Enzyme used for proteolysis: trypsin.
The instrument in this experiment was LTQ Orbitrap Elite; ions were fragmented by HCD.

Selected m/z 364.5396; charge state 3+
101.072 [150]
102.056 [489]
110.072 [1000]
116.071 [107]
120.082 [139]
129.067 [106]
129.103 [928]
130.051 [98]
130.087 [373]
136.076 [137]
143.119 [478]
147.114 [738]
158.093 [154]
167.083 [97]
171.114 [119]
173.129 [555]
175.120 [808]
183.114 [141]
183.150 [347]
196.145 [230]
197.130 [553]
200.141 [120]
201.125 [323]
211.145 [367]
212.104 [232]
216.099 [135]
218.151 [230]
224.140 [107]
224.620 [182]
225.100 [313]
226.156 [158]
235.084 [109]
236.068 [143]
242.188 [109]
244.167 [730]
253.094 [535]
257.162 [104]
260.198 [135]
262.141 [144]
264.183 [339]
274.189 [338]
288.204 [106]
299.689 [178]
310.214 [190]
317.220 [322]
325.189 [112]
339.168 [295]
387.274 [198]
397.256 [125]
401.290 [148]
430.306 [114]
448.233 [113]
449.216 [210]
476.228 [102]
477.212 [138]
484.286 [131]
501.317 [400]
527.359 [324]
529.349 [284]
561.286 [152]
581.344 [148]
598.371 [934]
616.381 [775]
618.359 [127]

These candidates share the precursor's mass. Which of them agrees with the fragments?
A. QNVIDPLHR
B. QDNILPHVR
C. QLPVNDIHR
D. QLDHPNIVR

D, QLDHPNIVR. Matched b and y ions: 1 for A, 2 for B, 1 for C and 6 for D.

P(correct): 0.99
Explained peaks:
175.120 y(1)
274.189 y(2)
387.274 y(3)
501.317 y(4)
598.371 y(5)
299.689 y(5)(2+)
158.093 y(1)-NH3
257.162 y(2)-NH3
484.286 y(4)-NH3
581.344 y(5)-NH3
224.140 b(2)-H2O
339.168 b(3)-H2O
476.228 b(4)-H2O
477.212 b(4)-NH3
101.072 a(1)
325.189 internal PNI
110.072 Imm-H